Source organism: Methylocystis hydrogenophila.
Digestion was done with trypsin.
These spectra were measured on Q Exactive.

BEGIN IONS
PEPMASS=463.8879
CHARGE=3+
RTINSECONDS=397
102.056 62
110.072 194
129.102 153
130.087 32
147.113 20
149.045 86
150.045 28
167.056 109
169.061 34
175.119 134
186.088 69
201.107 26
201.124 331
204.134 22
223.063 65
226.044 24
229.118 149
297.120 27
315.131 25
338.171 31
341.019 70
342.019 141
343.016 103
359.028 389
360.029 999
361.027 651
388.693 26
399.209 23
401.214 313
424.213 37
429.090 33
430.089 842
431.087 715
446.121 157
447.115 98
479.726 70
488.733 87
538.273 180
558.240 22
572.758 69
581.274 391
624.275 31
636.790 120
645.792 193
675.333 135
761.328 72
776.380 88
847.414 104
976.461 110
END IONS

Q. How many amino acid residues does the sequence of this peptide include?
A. Length: 12 residues.

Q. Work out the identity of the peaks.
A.
175.119: y1 +R
401.214: y3 +PE
538.273: y4 +H
675.333: y5 +H
338.171: y5++
776.380: y6 +T
388.693: y6++
847.414: y7 +A
424.213: y7++
976.461: y8 +E
488.733: y8++
581.274: y10++ +GQ
645.792: y11++ +E
229.118: b2 +VE
479.726: y8-H2O++
572.758: y10-NH3++
636.790: y11-H2O++
201.124: a2
297.120: internal-EGQ-H2O
315.131: internal-EGQ
102.056: Imm-E
110.072: Imm-H

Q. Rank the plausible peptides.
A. {"VEGQEATHHPER": 0.99}